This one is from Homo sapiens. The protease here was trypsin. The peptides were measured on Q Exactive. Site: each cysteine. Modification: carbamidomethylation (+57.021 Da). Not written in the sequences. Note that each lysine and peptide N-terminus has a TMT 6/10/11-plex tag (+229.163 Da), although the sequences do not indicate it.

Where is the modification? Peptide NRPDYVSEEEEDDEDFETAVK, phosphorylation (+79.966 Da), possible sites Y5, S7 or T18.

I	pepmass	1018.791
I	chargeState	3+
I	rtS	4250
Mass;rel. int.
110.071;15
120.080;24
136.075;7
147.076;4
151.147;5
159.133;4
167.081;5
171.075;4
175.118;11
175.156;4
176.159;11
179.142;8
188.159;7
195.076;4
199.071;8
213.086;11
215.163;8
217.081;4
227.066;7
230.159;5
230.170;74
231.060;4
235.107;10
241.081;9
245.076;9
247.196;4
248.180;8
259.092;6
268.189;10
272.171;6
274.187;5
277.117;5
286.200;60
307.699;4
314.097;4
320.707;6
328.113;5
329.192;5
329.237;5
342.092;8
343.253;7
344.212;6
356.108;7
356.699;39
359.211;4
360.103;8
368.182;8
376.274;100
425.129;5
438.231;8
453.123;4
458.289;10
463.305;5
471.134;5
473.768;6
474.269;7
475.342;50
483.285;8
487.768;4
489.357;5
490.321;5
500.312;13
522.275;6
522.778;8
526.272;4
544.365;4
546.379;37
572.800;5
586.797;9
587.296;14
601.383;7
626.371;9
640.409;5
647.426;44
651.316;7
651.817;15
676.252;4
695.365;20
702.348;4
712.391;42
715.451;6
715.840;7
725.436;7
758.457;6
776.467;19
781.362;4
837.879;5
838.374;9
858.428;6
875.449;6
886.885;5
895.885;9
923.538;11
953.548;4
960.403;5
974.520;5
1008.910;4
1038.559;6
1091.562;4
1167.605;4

Evidence: b5++ at 438.231, b5+ at 875.449 and b6+ at 974.520. Fits S7. Does not fit Y5. The fragment evidence, y4+ at 647.426, y5+ at 776.467 and y6+ at 923.538, agrees with S7 but not with T18. Localized to S7: NRPDYVS[Phospho]EEEEDDEDFETAVK.

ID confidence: confident
Ions assigned:
  120.080 imm. F
  136.075 imm. Y
  213.086 int PD
  217.081 int ED-CO
  227.066 int ED-H2O
  230.170 tag ion
  231.060 int DD
  241.081 int EE-H2O
  245.076 int ED
  259.092 int EE
  277.117 int FE
  342.092 int EDD-H2O
  344.212 b1+
  356.699 b4++
  360.103 int EDD
  376.274 y1+
  438.231 b5++
  475.342 y2+
  483.285 b2-NH3+
  487.768 b6++
  500.312 b2+
  522.275 b7-H3PO4++
  546.379 y3+
  586.797 b8-H3PO4++
  647.426 y4+
  651.316 b9-H3PO4++
  695.365 b4-NH3+
  712.391 b4+
  715.840 b10-H3PO4++
  758.457 y5-H2O+
  776.467 y5+
  837.879 b12-H3PO4++
  838.374 b12-H3PO4++ isotope
  858.428 b5-NH3+
  875.449 b5+
  923.538 y6+
  974.520 b6+
  1038.559 y7+
  1167.605 y8+